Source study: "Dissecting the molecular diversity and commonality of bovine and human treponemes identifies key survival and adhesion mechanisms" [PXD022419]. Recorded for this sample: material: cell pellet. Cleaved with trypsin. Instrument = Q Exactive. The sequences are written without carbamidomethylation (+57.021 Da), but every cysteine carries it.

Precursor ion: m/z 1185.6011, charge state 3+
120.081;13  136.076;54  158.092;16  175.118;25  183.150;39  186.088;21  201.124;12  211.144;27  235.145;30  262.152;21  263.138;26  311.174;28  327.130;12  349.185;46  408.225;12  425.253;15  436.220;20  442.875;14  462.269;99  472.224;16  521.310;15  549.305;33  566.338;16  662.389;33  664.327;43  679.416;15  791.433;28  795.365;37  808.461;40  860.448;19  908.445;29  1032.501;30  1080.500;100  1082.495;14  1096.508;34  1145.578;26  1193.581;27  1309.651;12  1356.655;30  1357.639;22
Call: NAGPILLEPIM(ox)NLTVYVDTQYLGDIMSDLSSR (confidence 0.90)
Formula: C156H252N38O52S2; Intensity explained: 77%; Cleavages seen: 14 of 31; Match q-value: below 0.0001; Order not fixed by the main ion series: N1-A2, G3-L6, P9-Q20, G23-D24, S27-D28
Labelled peaks: y1 = 175.118, y2 = 262.152, y3 = 349.185, y4 = 462.269, y6 = 664.327, y7 = 795.365, y8 = 908.445, y10 = 1080.500, y11 = 1193.581, y12 = 1356.655, b2 = 186.088, b6 = 566.338, b7 = 679.416, b8 = 808.461, b5-17 = 436.220, b6-17 = 549.305, b7-17 = 662.389, b8-17 = 791.433, a2 = 158.092, int. PI-28 = 183.150, int. TV = 201.124, int. PI = 211.144, int. VY-28 = 235.145, int. VY = 263.138, int. PIM(ox)N = 472.224, Y immonium = 136.076